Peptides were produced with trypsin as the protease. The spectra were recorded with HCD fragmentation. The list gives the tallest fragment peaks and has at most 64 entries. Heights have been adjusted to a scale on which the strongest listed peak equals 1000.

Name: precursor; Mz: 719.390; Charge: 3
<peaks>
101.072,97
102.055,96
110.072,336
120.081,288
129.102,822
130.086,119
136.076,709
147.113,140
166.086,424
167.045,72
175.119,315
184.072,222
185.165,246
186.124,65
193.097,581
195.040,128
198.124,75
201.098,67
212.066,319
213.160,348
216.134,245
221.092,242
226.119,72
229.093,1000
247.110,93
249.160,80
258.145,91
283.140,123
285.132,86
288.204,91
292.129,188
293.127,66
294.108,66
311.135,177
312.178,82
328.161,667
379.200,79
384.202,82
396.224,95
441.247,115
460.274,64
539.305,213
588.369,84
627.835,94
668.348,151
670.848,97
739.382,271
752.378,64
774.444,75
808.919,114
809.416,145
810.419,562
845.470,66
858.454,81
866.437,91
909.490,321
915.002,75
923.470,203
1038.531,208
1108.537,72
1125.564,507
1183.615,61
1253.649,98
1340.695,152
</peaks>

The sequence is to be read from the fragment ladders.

The precursor at m/z 719.390, charge 3+, has a neutral mass of 2155.148 Da.

The y series is read from the C-terminus and starts from water plus a proton (19.018):
y1 175.119: +156.101 = R
y2 288.204: +113.085 = L/I
y4 539.305: +251.101 = a gap that may be H + N (this step gives no order)
y5 668.348: +129.043 = E
y6 739.382: +71.034 = A
y7 810.419: +71.037 = A
y8 909.490: +99.071 = V
y9 1038.531: +129.041 = E
y10 1125.564: +87.033 = S
y11 1253.649: +128.085 = K
y12 1340.695: +87.046 = S
Gap from the last y ion to MH+: 815.46 = unidentified residues

b ions: N-terminus first, starting mass one proton (1.007):
b2 229.093: +228.086 = a gap that may be M + P, or N + N (this step gives no order)
b3 328.161: +99.068 = V
b4 441.247: +113.086 = L/I

Between the cleavages of b 441.247 and y 1340.695, by the precursor mass: 375.22 = unidentified residues

Partial sequence: (228.086 Da)VL(375.22 Da)SKSEVAAE(251.101 Da)LR. Each L may be isoleucine.

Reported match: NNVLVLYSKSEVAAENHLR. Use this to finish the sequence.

NN weighs 228.086, for the gap of 228.086.
VLY weighs 375.216, for the gap of 375.22.
NH weighs 251.102, for the gap of 251.101.
The whole peptide comes to 2155.139 Da, against 2155.148 measured.

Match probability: 99%
Peak identities:
ion	m/z
y1	175.119
y2	288.204
y4	539.305
y5	668.348
y6	739.382
y7	810.419
y8	909.490
y9	1038.531
y10	1125.564
y11	1253.649
y12	1340.695
y12²⁺	670.848
y13²⁺	752.378
y14²⁺	808.919
y15²⁺	858.454
y16²⁺	915.002
b2	229.093
b3	328.161
b4	441.247
b15²⁺	809.416
b16²⁺	866.437
y10-NH3	1108.537
b2-NH3	212.066
b3-NH3	311.135
a2	201.098
internal VL-CO	185.165
internal SK-H2O	198.124
internal VL	213.160
internal SK	216.134
internal YSK	379.200
E immonium	102.055
H immonium	110.072
Y immonium	136.076